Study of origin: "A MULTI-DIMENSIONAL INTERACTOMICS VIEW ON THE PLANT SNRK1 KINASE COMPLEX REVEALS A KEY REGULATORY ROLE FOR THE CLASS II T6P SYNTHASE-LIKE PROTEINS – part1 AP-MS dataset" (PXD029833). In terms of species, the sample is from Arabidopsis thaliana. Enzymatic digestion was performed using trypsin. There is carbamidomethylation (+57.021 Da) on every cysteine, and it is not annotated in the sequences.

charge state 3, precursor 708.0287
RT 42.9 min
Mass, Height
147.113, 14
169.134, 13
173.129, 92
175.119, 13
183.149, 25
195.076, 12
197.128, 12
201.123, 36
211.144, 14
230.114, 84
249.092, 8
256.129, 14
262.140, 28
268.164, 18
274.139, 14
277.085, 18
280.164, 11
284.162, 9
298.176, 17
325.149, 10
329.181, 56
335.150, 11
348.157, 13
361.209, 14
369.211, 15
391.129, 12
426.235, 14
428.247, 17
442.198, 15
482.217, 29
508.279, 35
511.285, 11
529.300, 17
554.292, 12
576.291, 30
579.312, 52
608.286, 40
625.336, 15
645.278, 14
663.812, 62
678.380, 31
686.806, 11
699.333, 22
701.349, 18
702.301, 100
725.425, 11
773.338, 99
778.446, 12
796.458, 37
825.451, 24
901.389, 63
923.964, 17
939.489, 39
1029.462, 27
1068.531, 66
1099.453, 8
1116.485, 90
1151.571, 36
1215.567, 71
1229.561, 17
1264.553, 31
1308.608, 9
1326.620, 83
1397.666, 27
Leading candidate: TQVVTPVAPLSQQAGYFCR
Assignment confidence: 99%
Modifications: only the fixed ones
Elemental formula: C94H148N26O28S
Explained intensity: 56%
Bond coverage: 16 of 18
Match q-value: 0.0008
Precursor neutral mass: 2121.064 Da
Stretches of unproven order: T1-Q2, P6-V7
Fragment ions: 169.134 (int. PV-CO), 175.119 (y(1)), 183.149 (int. PL-CO), 197.128 (int. PV), 211.144 (int. PL), 230.114 (b(2)), 268.164 (int. PVA), 280.164 (int. VTP-H2O), 298.176 (int. VTP), 329.181 (b(3)), 335.150 (y(2)), 369.211 (int. TPVA), 426.235 (int. PLSQ), 428.247 (b(4)), 482.217 (y(3)), 511.285 (b(5)-H2O), 529.300 (b(5)), 554.292 (int. PLSQQ), 645.278 (y(4)), 663.812 (y(11)++), 699.333 (y(12)++), 702.301 (y(5)), 725.425 (b(7)), 773.338 (y(6)), 778.446 (b(8)-H2O), 796.458 (b(8)), 901.389 (y(7)), 1029.462 (y(8)), 1099.453 (y(9)-NH3), 1116.485 (y(9)), 1229.561 (y(10)), 1308.608 (y(11)-H2O), 1326.620 (y(11)), 1397.666 (y(12))
Likely also present: TVM(+15.99)ENFVAFVDK, 2+, precursor 708.35. Ions: 147.113 (y(1)), 201.123 (b(2)), 262.140 (y(2)), 348.157 (b(3)), 361.209 (y(3)), 508.279 (y(4)), 579.312 (y(5)), 678.380 (y(6)), 825.451 (y(7)), 939.489 (y(8)), 1068.531 (y(9)), 1215.567 (y(10))